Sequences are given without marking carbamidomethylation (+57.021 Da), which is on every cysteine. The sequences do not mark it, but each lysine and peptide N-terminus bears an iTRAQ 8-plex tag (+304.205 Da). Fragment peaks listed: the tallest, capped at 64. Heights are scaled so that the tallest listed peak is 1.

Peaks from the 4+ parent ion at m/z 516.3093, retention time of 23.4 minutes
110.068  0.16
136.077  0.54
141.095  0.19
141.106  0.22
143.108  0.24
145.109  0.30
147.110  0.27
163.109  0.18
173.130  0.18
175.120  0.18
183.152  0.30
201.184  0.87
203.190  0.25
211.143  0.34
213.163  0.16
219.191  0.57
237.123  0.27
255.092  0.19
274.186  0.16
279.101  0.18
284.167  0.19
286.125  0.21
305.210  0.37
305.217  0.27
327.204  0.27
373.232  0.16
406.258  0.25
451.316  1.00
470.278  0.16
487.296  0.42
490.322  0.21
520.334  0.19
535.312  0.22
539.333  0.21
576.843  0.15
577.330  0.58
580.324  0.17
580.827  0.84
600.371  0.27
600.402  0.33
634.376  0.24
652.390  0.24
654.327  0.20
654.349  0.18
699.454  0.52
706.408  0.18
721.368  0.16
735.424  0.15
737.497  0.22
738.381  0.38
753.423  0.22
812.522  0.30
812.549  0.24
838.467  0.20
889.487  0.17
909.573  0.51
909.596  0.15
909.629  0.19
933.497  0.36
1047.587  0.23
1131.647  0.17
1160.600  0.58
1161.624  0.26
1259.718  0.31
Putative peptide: TEEGKPLVLNVVR
How sure: 99%
PTMs: only the fixed ones
Formula: C78[13C]14H160N24[15N]2O26
Monoisotopic mass: 2061.2407 Da
Error: -15.8 ppm
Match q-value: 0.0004
What each peak is: 577.330 -> b(5)++, 699.454 -> y(6), 487.296 -> y(4), 305.210 -> whole tag, 812.522 -> y(7), 406.258 -> b(1), 535.312 -> b(2), 175.120 -> y(1), 470.278 -> y(4)-NH3, 274.186 -> y(2), 721.368 -> b(4), 909.596 -> y(8)

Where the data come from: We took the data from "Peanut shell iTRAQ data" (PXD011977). The sample comes from Arachis hypogaea. Sample details: run type: fraction series; material: shell; extract: high-pH reversed-phase peptide fraction; itraq channels: mixed treatment conditions. The proteins underwent trypsin digestion. The peptides were measured on TripleTOF 5600.